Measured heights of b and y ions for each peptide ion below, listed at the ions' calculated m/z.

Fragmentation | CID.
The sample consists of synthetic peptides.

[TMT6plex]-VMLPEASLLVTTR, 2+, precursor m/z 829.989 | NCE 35
mz:329.239, int:210, ann:b1
mz:377.214, int:30, ann:y3
mz:460.279, int:440, ann:b2
mz:476.283, int:20, ann:y4
mz:543.811, int:10, ann:y10++
mz:573.363, int:430, ann:b3
mz:589.367, int:30, ann:y5
mz:600.353, int:20, ann:y11++
mz:670.416, int:20, ann:b4
mz:702.451, int:30, ann:y6
mz:789.483, int:60, ann:y7
mz:799.459, int:150, ann:b5
mz:860.520, int:160, ann:y8
mz:870.496, int:40, ann:b6
mz:957.528, int:50, ann:b7
mz:989.563, int:40, ann:y9
mz:1070.612, int:50, ann:b8
mz:1086.615, int:999, ann:y10
mz:1183.696, int:60, ann:b9
mz:1199.699, int:200, ann:y11
mz:1282.764, int:60, ann:b10
mz:1330.740, int:340, ann:y12
mz:1383.812, int:10, ann:b11
mz:1484.860, int:70, ann:b12

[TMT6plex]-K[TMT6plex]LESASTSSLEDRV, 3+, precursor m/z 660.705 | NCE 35
mz:274.187, int:230, ann:y2
mz:294.218, int:50, ann:b1++
mz:350.760, int:70, ann:b2++
mz:359.690, int:20, ann:y6++
mz:389.214, int:250, ann:y3
mz:415.281, int:330, ann:b3++
mz:458.797, int:180, ann:b4++
mz:494.316, int:210, ann:b5++
mz:497.246, int:10, ann:y9++
mz:518.257, int:50, ann:y4
mz:537.832, int:190, ann:b6++
mz:587.428, int:70, ann:b1
mz:588.355, int:200, ann:b7++
mz:631.341, int:200, ann:y5
mz:640.802, int:90, ann:y12++
mz:675.387, int:280, ann:b9++
mz:700.512, int:30, ann:b2
mz:718.373, int:100, ann:y6
mz:731.930, int:100, ann:b10++
mz:796.451, int:849, ann:b11++
mz:805.405, int:140, ann:y7
mz:829.555, int:50, ann:b3
mz:853.964, int:999, ann:b12++
mz:906.453, int:90, ann:y8
mz:916.587, int:30, ann:b4
mz:987.624, int:20, ann:b5
mz:993.485, int:110, ann:y9
mz:1064.522, int:50, ann:y10
mz:1074.656, int:20, ann:b6
mz:1151.554, int:130, ann:y11
mz:1175.704, int:10, ann:b7
mz:1262.736, int:10, ann:b8
mz:1280.596, int:20, ann:y12
mz:1393.681, int:30, ann:y13

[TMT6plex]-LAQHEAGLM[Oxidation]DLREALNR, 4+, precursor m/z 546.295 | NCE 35
mz:340.208, int:100, ann:b4++
mz:343.254, int:20, ann:b1
mz:404.729, int:220, ann:b5++
mz:414.291, int:60, ann:b2
mz:436.259, int:999, ann:y7++
mz:440.248, int:80, ann:b6++
mz:468.759, int:40, ann:b7++
mz:473.283, int:10, ann:y4
mz:525.301, int:50, ann:b8++
mz:567.290, int:20, ann:y9++
mz:594.312, int:10, ann:b14+++
mz:598.818, int:20, ann:b9++
mz:602.326, int:10, ann:y5
mz:623.832, int:100, ann:y10++
mz:652.343, int:100, ann:y11++
mz:656.332, int:599, ann:b10++
mz:679.409, int:30, ann:b4
mz:687.862, int:300, ann:y12++
mz:752.383, int:150, ann:y13++
mz:808.451, int:10, ann:b5
mz:820.912, int:10, ann:y14++

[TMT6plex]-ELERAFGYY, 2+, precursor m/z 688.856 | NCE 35
mz:345.145, int:130, ann:y2
mz:359.213, int:370, ann:b1
mz:379.224, int:420, ann:b4++
mz:388.690, int:20, ann:y6++
mz:402.166, int:30, ann:y3
mz:414.742, int:90, ann:b5++
mz:472.297, int:220, ann:b2
mz:488.277, int:200, ann:b6++
mz:516.787, int:509, ann:b7++
mz:549.234, int:40, ann:y4
mz:598.319, int:999, ann:b8++
mz:601.339, int:569, ann:b3
mz:620.271, int:20, ann:y5
mz:757.441, int:90, ann:b4
mz:776.373, int:509, ann:y6
mz:828.478, int:60, ann:b5
mz:905.415, int:200, ann:y7
mz:975.546, int:70, ann:b6
mz:1018.499, int:569, ann:y8
mz:1032.568, int:130, ann:b7
mz:1195.631, int:80, ann:b8